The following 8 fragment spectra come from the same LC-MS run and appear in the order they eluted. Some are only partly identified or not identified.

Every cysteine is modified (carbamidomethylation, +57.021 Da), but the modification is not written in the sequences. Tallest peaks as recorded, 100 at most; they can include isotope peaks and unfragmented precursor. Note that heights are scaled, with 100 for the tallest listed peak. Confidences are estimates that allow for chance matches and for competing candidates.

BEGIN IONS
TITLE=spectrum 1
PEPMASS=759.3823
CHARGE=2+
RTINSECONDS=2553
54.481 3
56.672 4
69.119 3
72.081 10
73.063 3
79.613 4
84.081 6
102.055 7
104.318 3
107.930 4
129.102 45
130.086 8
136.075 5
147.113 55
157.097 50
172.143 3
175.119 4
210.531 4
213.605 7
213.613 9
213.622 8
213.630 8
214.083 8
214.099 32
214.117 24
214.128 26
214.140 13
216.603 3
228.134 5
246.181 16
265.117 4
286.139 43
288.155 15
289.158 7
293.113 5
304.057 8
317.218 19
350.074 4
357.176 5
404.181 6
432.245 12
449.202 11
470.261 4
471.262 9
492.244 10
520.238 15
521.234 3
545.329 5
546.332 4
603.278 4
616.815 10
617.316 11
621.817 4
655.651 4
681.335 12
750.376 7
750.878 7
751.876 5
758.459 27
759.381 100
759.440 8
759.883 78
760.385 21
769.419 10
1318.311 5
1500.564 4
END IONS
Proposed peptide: not identified

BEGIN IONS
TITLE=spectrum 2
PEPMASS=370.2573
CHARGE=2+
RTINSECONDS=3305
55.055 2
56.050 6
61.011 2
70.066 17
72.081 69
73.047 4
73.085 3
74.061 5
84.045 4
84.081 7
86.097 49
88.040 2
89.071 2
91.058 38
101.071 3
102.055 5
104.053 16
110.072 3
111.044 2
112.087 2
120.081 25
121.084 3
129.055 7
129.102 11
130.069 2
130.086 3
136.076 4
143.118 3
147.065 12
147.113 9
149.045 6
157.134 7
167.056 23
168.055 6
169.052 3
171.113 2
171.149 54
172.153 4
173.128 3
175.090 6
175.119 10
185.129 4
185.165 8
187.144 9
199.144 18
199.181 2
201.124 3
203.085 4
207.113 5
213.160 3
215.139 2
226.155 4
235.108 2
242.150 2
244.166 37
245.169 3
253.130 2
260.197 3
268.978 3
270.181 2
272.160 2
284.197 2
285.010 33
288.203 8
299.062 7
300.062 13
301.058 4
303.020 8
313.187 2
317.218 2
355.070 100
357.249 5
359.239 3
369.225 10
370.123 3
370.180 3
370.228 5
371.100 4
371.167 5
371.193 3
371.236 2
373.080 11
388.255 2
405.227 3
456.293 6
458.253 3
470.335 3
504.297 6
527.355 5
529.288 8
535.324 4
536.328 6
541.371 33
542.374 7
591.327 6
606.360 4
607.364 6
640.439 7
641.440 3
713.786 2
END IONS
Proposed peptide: VVALLPK
Assignment confidence: probable
Chemical formula: C36H66N8O8 | Matched intensity: 39% | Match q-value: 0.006 | Species: Cryptococcus neoformans
Fragment ions:
70.066 → imm. P
72.081 → imm. V
73.085 → imm. V iso1
84.081 → imm. K-NH3
86.097 → imm. L/I
129.102 → y1-H2O
130.086 → y1-NH3
147.113 → y1
171.149 → a2
172.153 → a2 iso1
199.144 → b2
226.155 → y2-H2O
244.166 → y2
245.169 → y2 iso1
270.181 → b3
284.197 → internal-VAL
357.249 → y3
470.335 → y4
541.371 → y5
542.374 → y5 iso1
640.439 → y6
641.440 → y6 iso1

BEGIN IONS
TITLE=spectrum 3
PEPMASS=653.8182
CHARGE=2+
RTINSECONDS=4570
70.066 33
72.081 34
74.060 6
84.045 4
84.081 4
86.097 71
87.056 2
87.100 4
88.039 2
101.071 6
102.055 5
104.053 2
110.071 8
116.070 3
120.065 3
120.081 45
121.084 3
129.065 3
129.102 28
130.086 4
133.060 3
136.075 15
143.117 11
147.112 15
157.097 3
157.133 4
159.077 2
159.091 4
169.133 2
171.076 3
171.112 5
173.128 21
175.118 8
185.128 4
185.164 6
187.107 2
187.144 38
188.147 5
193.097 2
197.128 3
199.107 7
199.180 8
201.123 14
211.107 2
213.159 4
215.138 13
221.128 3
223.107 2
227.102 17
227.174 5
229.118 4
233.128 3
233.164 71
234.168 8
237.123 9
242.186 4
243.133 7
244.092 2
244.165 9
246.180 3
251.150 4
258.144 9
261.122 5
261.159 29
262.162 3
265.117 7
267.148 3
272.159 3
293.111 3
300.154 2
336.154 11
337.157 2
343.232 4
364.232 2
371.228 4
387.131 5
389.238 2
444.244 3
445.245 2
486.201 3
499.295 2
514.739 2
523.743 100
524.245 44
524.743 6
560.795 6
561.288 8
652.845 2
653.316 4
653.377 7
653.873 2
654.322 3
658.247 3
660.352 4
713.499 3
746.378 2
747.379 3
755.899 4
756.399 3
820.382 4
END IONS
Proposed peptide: no peptide assigned

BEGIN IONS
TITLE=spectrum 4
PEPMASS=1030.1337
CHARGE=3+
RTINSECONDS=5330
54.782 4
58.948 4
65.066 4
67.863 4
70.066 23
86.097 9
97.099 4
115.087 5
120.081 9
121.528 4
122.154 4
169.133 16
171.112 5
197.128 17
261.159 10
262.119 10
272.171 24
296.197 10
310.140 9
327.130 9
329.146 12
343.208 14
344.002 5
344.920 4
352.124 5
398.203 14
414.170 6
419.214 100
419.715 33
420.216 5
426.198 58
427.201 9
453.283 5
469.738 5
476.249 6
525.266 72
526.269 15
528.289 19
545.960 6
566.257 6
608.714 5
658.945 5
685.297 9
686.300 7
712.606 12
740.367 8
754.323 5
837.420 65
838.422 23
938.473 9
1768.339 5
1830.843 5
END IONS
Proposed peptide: GGDPVVCNAQDGSGYNNANFLTPPDGQAPR
Assignment confidence: probable
Chemical formula: C129H194N40O47S | Matched intensity: 85% | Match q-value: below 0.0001 | Species: Cryptococcus neoformans
Fragment ions:
70.066 → imm. P
86.097 → imm. L/I
120.081 → imm. F
169.133 → internal-PV-CO
197.128 → internal-PV
261.159 → internal-FL
262.119 → internal-NF
272.171 → y2
296.197 → internal-PVV
310.140 → internal-PPD
327.130 → b4
343.208 → y3
398.203 → a5
414.170 → internal-NNAN
419.214 → y8++
419.715 → y8++ iso1
420.216 → y8++ iso2
426.198 → b5
427.201 → b5 iso1
469.738 → y9++
476.249 → internal-NFLT
525.266 → b6
526.269 → b6 iso1
528.289 → y5
566.257 → internal-PPDGQA
685.297 → b7
686.300 → b7 iso1
740.367 → y7
837.420 → y8
838.422 → y8 iso1
938.473 → y9

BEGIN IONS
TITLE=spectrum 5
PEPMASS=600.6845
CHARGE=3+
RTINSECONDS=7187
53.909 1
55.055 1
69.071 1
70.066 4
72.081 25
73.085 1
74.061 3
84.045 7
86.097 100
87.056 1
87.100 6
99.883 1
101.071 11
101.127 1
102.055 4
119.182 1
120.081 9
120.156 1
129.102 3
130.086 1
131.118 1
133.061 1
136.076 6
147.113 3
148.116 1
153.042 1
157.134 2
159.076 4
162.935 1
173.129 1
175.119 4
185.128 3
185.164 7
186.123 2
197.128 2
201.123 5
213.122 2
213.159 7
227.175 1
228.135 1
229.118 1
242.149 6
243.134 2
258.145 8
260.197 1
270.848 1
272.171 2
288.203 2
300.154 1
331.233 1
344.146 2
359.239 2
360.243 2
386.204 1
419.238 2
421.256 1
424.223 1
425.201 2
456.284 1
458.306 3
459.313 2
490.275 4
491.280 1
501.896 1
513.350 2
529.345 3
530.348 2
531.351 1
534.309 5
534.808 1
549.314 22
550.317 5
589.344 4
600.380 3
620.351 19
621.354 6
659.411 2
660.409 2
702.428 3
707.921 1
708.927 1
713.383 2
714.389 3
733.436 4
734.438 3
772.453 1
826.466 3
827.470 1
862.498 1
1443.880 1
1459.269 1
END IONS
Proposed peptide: VLNKEEILQIAGAFVR
Assignment confidence: confident
Chemical formula: C82H138N22O23 | Matched intensity: 71% | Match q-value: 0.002 | Species: Cryptococcus neoformans
Fragment ions:
72.081 → imm. V
73.085 → imm. V iso1
84.045 → imm. E-H2O
86.097 → imm. L/I
87.056 → imm. N
87.100 → imm. L/I iso1
101.071 → imm. Q
102.055 → imm. E
120.081 → imm. F
157.134 → internal-IA-CO
175.119 → y1
185.128 → internal-IA
185.164 → a2
213.159 → b2
227.175 → internal-IL
228.135 → internal-LN
242.149 → internal-LQ
243.134 → internal-EI
258.145 → internal-KE
421.256 → y3
534.309 → b9++
534.808 → b9++ iso1
549.314 → y5
550.317 → y5 iso1
620.351 → y6
621.354 → y6 iso1
713.383 → b6
733.436 → y7
734.438 → y7 iso1
826.466 → b7
827.470 → b7 iso1

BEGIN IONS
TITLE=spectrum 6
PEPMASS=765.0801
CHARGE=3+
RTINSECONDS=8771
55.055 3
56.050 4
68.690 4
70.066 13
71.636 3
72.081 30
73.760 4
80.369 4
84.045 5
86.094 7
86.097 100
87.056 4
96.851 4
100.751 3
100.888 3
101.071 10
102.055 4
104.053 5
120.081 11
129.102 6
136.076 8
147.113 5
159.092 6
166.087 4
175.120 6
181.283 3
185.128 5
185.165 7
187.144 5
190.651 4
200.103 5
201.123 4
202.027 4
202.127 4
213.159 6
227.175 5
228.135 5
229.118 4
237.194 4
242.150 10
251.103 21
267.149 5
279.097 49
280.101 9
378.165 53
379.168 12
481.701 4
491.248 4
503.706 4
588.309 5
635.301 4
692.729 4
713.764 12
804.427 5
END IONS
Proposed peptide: unassigned

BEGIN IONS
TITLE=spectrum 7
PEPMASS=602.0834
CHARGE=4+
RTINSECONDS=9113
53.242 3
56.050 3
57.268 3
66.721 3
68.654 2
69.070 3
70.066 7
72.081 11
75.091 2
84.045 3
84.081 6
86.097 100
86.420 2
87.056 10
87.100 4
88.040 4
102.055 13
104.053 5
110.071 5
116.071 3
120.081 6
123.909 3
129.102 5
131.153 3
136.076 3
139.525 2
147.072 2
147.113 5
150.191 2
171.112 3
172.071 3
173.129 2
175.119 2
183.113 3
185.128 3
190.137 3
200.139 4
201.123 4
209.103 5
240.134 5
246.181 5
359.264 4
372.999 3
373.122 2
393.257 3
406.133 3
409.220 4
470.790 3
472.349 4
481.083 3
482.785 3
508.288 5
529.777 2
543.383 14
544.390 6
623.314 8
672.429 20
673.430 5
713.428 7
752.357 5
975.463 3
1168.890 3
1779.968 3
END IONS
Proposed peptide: HATVVDEPIKDMLGNIEALLVK
Assignment confidence: confident
Chemical formula: C107H181N27O33S | Matched intensity: 75% | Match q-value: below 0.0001 | Species: Cryptococcus neoformans
Fragment ions:
70.066 → imm. P
72.081 → imm. V
84.045 → imm. E-H2O
84.081 → imm. K-NH3
86.097 → imm. L/I
87.056 → imm. N
87.100 → imm. L/I iso1
88.040 → imm. D
102.055 → imm. E
104.053 → imm. M
110.071 → imm. H
129.102 → y1-H2O
147.113 → y1
171.112 → internal-LG
172.071 → internal-GN
173.129 → internal-TV-CO
183.113 → internal-TV-H2O
185.128 → internal-AL
201.123 → internal-TV
209.103 → b2
246.181 → y2
359.264 → y3
393.257 → y7++
409.220 → b4
472.349 → y4
508.288 → b5
543.383 → y5
544.390 → y5 iso1
623.314 → b6
672.429 → y6
673.430 → y6 iso1
752.357 → b7

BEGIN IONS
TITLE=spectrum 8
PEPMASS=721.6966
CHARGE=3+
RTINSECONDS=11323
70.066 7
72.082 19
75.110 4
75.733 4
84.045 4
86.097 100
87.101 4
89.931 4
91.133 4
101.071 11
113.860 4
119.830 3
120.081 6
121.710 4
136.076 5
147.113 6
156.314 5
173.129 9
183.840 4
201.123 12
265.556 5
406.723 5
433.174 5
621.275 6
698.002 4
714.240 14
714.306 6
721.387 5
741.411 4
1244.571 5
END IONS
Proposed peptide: not identified

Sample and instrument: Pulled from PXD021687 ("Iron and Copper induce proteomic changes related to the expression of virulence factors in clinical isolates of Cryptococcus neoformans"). This one is from Cryptococcus neoformans VNI. Peptides were produced with trypsin as the protease. Spectrometer: Q Exactive HF.